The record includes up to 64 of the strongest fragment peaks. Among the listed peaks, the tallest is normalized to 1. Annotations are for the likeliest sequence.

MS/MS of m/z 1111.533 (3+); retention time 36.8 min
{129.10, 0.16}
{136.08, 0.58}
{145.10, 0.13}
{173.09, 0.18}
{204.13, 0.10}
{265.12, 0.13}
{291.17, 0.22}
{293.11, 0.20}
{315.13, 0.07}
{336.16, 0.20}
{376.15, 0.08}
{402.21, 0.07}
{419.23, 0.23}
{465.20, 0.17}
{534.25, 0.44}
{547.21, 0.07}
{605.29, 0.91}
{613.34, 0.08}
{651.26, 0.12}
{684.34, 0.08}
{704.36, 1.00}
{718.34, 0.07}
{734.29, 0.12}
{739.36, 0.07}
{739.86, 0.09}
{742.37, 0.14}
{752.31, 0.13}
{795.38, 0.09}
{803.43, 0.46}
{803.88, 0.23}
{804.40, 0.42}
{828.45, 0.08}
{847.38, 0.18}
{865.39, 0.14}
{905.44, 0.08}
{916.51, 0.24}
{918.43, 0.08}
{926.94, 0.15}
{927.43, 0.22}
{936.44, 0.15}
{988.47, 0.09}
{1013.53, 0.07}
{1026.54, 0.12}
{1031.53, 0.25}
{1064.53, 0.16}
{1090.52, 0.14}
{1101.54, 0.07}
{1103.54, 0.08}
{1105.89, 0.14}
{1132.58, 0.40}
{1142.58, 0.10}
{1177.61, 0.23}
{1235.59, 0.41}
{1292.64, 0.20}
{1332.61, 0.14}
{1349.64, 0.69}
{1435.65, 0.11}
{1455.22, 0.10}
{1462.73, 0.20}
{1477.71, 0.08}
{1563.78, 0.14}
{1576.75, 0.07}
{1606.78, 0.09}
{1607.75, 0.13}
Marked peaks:
  204.13 y2
  291.17 y3
  419.23 y4
  534.25 y5
  605.29 y6
  704.36 y7
  803.43 y8
  916.51 y9
  1031.53 y10
  1132.58 y11
  1235.59 y12
  1462.73 y14
  1563.78 y15
  173.09 b2
  336.16 b3
  465.20 b4
  651.26 b6
  752.31 b7
  865.39 b8
  1064.53 b10
  1177.61 b11
  1292.64 b12
  1477.71 b14
  739.36 b14^2
  803.88 b15^2
  129.10 y1-H2O
  1013.53 y10-H2O
  1607.75 y30-NH3^2
  734.29 b7-H2O
  847.38 b8-H2O
  795.38 b15-NH3^2
  926.94 b17-H2O^2
  927.43 b17-NH3^2
  145.10 a2
  265.12 internal-YT
  293.11 internal-YE
  315.13 internal-GQE
  136.08 imm(Y)
  739.86 b14^2 iso1
Proposed peptides: {"TAYEGETIKALDGQEYTLNCTDLVVADQSGK": "99%"}
PTMs: none
Theoretical neutral mass: 3331.5766 Da
Intensity explained: 73%
Cleavages seen: 24 of 30
From protein: Phenylalanine--tRNA ligase beta subunit (pheT, B2UP38)
Protein positions: 280-310

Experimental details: Species of origin: Akkermansia muciniphila ATCC BAA-835. Conditions of this sample: strain: MucT (ATCC BAA-835); material: cells; medium: basal medium; treatment: vehicle control; time: 21 h. The protease here was trypsin. MS/MS on Orbitrap Exploris 480, fragmentation by HCD.